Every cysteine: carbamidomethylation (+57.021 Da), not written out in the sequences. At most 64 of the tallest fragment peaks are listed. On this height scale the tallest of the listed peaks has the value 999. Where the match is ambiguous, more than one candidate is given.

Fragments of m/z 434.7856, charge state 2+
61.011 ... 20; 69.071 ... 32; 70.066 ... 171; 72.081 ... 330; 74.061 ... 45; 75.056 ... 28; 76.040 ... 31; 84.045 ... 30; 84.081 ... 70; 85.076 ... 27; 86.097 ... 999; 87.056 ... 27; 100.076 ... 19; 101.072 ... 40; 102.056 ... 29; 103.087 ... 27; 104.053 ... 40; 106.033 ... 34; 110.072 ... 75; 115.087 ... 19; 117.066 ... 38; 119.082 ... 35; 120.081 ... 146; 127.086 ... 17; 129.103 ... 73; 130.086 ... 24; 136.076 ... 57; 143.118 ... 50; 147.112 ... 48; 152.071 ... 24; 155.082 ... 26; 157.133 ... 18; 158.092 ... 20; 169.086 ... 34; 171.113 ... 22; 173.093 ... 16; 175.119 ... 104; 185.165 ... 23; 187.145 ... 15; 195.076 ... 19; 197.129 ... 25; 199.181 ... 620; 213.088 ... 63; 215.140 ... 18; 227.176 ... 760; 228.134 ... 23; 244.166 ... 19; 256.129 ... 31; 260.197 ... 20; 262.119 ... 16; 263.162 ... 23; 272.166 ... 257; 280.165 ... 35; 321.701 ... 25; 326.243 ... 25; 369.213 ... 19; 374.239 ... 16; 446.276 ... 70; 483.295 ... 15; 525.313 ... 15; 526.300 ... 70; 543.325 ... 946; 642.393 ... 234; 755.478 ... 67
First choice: ILVPGTLR [0.99]
Elemental formula: C40H73N11O10 | Monoisotopic mass: 867.5542 Da | Precursor mass error: +2.8 ppm | Bond coverage: 5 of 7 | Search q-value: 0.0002 | Protein's organism: Anaerostipes caccae | Residues whose order the peaks leave open: G5-L7
Peak identities:
175.119 → y1
446.276 → y4
543.325 → y5
272.166 → y5 2+
642.393 → y6
321.701 → y6 2+
755.478 → y7
227.176 → b2
326.243 → b3
158.092 → y1-NH3
525.313 → y5-H2O
526.300 → y5-NH3
263.162 → y5-H2O 2+
199.181 → a2
127.086 → internal PG-CO
155.082 → internal PG
187.145 → internal TL-CO
197.129 → internal VP
215.140 → internal TL
256.129 → internal PGT
369.213 → internal PGTL
70.066 → Imm-P
72.081 → Imm-V
74.061 → Imm-T
86.097 → Imm-L/I

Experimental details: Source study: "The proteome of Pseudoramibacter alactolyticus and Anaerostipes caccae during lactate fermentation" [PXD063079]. Species in the dataset: Anaerostipes caccae and Pseudoramibacter alactolyticus. Sample conditions: material: cells; time: mid-exponential phase. Protease for the digest: trypsin. Tandem mass spectra were obtained on Q Exactive by means of HCD fragmentation.